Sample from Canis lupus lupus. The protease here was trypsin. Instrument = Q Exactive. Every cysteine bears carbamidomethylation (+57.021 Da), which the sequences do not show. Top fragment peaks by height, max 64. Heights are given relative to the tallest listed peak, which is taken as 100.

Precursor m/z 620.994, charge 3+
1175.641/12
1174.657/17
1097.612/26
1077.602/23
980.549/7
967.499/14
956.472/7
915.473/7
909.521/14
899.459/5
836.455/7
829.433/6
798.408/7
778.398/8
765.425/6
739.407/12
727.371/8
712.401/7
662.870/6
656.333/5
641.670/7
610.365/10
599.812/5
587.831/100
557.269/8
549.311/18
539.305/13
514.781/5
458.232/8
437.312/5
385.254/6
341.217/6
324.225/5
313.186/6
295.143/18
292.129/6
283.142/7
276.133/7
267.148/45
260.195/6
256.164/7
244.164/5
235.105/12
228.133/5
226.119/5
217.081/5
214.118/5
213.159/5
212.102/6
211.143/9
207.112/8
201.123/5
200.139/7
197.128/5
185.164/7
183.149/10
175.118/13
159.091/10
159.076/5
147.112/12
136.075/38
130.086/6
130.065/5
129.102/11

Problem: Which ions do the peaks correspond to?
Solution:
147.11,y1
260.20,y2
610.37,y6
739.41,y7
909.52,y9
980.55,y10
1077.60,y11
539.31,y11++
1174.66,y12
587.83,y12++
295.14,b2
129.10,y1-H2O
130.09,y1-NH3
267.15,a2
159.08,internal-GT
207.11,internal-YA-CO
214.12,internal-AAA
226.12,internal-PAG
235.11,internal-YA
292.13,internal-YAG
136.08,imm Y

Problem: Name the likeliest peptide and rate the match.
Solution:
1. FFYAGTPPAGLEAAAHLK: 0.99

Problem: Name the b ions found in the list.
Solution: b2.

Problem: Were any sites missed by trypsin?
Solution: None present.